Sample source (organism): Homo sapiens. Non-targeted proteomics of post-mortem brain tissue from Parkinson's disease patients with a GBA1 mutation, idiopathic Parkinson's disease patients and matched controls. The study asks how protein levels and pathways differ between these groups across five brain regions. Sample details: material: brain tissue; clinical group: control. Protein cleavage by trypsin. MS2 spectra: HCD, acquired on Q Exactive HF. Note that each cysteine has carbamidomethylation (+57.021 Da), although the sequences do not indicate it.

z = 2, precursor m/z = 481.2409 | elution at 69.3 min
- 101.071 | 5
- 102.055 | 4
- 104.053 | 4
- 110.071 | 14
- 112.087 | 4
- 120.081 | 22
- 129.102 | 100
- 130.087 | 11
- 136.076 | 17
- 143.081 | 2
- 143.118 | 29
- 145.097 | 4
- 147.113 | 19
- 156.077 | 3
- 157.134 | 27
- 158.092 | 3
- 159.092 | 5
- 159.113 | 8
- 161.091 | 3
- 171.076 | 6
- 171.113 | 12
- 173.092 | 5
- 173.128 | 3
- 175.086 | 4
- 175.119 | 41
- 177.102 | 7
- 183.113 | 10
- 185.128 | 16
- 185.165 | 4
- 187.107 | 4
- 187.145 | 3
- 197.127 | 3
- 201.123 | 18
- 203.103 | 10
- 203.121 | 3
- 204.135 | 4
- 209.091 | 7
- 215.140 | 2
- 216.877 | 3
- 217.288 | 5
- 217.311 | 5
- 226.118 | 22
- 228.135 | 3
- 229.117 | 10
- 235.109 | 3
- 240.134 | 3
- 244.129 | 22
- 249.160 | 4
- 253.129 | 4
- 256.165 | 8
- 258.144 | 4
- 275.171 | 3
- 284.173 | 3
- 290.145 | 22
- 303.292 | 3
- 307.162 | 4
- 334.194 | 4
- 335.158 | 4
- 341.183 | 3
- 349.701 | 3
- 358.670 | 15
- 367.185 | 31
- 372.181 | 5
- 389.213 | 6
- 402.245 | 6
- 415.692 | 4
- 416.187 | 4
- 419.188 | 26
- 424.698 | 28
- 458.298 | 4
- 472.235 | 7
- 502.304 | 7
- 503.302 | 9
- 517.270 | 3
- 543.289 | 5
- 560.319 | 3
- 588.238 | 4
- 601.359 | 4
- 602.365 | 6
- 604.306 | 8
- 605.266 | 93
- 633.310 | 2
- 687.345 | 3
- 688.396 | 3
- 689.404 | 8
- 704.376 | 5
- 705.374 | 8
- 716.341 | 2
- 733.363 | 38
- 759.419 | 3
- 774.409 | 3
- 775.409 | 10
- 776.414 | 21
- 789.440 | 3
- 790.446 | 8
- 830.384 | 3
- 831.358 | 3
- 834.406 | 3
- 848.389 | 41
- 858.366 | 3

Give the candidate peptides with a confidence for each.
1. IDKWEDR (0.99)

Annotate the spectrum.
| m/z | ion |
|---|---|
| 605.266 | y4 |
| 848.389 | y6 |
| 175.119 | y1 |
| 733.363 | y5 |
| 367.185 | y5^2+ |
| 424.698 | y6^2+ |
| 419.188 | y3 |
| 290.145 | y2 |
| 201.123 | a2 |
| 358.670 | y5-17^2+ |
| 229.117 | b2 |
| 472.235 | p-18^2+ |
| 159.092 | Imm-W |
| 543.289 | b4 |
| 415.692 | y6-18^2+ |
| 102.055 | Imm-E |
| 416.187 | y6-17^2+ |
| 588.238 | y4-17 |
| 112.087 | Imm-R-17 |
| 830.384 | y6-18 |
| 831.358 | y6-17 |
| 158.092 | y1-17 |
| 716.341 | y5-17 |

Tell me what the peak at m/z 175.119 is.
The peak at m/z 175.119 is y1: the last residue (R), charge 1+.

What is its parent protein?
Spectrin beta chain, non-erythrocytic 1 (SPTBN1, Q01082), residues 2003 to 2009.